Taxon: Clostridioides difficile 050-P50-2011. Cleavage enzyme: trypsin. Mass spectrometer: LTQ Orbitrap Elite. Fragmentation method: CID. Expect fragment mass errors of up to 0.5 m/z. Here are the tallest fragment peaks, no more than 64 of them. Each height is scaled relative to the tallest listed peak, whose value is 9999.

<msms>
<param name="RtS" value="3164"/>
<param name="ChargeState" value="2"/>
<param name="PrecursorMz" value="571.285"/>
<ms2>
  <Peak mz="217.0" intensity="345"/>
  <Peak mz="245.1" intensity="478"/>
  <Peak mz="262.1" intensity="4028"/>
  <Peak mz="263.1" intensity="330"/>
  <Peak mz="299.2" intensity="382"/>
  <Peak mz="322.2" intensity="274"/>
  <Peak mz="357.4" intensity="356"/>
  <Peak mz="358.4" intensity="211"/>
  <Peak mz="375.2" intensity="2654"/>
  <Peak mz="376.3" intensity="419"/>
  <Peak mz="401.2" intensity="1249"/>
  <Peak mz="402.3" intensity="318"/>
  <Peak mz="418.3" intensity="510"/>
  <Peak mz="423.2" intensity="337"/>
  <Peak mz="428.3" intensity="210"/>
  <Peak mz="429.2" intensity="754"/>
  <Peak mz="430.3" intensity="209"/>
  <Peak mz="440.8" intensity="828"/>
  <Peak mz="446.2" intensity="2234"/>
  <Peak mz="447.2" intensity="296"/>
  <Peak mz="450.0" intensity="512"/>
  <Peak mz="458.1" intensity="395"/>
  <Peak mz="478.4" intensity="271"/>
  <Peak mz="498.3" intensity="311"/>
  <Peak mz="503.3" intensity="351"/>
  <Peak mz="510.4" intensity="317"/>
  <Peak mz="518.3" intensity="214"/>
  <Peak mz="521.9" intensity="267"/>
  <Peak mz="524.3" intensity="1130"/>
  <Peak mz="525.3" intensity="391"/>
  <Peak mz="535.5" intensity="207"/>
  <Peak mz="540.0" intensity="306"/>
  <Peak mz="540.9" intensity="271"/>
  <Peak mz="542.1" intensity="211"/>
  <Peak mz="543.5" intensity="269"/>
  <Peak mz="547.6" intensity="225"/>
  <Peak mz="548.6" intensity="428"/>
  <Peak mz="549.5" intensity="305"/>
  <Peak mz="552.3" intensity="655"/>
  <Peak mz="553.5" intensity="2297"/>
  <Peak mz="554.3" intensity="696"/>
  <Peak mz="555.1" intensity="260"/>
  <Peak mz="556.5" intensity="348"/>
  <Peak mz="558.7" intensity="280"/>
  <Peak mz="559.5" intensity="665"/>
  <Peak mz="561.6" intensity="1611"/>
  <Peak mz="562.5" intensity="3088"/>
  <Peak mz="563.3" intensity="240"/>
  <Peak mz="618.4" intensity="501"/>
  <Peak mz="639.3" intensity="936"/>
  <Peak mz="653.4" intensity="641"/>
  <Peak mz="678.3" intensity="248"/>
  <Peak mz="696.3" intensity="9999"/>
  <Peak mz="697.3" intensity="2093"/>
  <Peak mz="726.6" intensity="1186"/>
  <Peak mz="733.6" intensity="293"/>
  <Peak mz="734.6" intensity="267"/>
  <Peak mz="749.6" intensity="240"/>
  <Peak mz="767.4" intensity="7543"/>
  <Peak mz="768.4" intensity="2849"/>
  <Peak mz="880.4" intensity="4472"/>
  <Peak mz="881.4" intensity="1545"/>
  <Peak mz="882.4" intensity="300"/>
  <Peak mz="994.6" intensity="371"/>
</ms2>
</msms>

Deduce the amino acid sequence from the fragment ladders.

From precursor m/z 571.285 and charge 2+, the neutral mass comes to 1140.555 Da.

Series: y; read from: C-terminus; start: water plus a proton (19.018):
y2 322.2: +303.2 = tentatively F + R, or M(+15.99) + R, order unknown
y3 423.2: +101.0 = T
y4 524.3: +101.1 = T
y5 639.3: +115.0 = D
y6 696.3: +57.0 = G
y7 767.4: +71.1 = A
y8 880.4: +113.0 = L/I
The last y ion falls 261.2 short of MH+, which corresponds to tentatively F + N, or M(+15.99) + N, order unknown

b series read N-terminus first; origin at a proton (1.007):
b2 262.1: +261.1 = tentatively F + N, or M(+15.99) + N, order unknown
b3 375.2: +113.1 = L/I
b4 446.2: +71.0 = A
b5 503.3: +57.1 = G
b6 618.4: +115.1 = D

Reading, N- to C-terminus: (261.1 Da)LAGDTT(303.2 Da) (unresolved stretches are given as masses). L stands for leucine or isoleucine, which have the same mass.

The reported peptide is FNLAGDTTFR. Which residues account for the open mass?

Gap 261.1 -> FN (261.111)
Gap 303.2 -> FR (303.170)
The whole peptide comes to 1140.556 Da, against 1140.555 measured.

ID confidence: almost certain, 99%
Labelled peaks: 245.1 -> b2-17 | 262.1 -> b2 | 322.2 -> y2 | 375.2 -> b3 | 376.3 -> b3 isotope | 418.3 -> a4 | 423.2 -> y3 | 428.3 -> b4-18 | 429.2 -> b4-17 | 430.3 -> b4-17 isotope | 440.8 -> y8^2+ | 446.2 -> b4 | 447.2 -> b4 isotope | 503.3 -> b5 | 524.3 -> y4 | 525.3 -> y4 isotope | 562.5 -> precursor-18^2+ | 618.4 -> b6 | 639.3 -> y5 | 678.3 -> y6-18 | 696.3 -> y6 | 697.3 -> y6 isotope | 767.4 -> y7 | 768.4 -> y7 isotope | 880.4 -> y8 | 881.4 -> y8 isotope